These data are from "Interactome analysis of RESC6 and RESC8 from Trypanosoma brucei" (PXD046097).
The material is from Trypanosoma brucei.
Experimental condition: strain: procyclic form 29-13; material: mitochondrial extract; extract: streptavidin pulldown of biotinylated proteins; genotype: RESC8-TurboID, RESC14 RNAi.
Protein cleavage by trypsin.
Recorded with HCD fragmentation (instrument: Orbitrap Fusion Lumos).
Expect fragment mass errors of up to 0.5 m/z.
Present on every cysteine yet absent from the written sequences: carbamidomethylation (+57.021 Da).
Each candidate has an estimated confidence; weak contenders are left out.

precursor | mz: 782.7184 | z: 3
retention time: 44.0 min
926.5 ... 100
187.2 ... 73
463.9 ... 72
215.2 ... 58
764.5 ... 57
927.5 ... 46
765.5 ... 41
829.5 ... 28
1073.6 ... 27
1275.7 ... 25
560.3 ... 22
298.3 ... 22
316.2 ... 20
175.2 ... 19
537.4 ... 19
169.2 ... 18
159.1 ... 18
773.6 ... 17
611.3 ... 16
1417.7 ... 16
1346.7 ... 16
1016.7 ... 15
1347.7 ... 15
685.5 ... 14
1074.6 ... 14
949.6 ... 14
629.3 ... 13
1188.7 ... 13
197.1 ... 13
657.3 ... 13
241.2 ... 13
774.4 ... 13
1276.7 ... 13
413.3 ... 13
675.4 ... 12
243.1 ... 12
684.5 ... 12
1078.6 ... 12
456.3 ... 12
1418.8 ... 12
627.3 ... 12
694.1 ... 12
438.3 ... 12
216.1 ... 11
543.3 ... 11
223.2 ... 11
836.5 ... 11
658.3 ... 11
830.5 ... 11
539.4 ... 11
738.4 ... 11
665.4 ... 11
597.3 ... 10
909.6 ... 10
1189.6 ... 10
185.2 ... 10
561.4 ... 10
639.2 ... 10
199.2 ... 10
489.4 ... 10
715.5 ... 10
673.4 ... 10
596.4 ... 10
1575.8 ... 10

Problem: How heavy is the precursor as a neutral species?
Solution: The expression (m/z − 1.00728) × 3 evaluates to 2345.133 Da.

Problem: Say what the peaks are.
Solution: 175.2 is y1 | 413.3 is y3 | 715.5 is y6 | 829.5 is y8 | 926.5 is y9 | 463.9 is y9++ | 1073.6 is y10 | 537.4 is y10++ | 1188.7 is y11 | 1275.7 is y12 | 1346.7 is y13 | 1417.7 is y14 | 1575.8 is y16 | 215.2 is b2 | 316.2 is b3 | 611.3 is y5-NH3 | 197.1 is b2-H2O | 298.3 is b3-H2O | 187.2 is a2 | 830.5 is y8 iso1 | 927.5 is y9 iso1 | 1074.6 is y10 iso1 | 1189.6 is y11 iso1 | 1276.7 is y12 iso1 | 1347.7 is y13 iso1 | 1418.8 is y14 iso1

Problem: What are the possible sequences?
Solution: TLTPVTSASAAASDFPGGSNTTHR (secure, 99%)

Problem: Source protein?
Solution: Kinesin, putative (Tb07.2F2.620, Q57VI2), residues 605 to 628.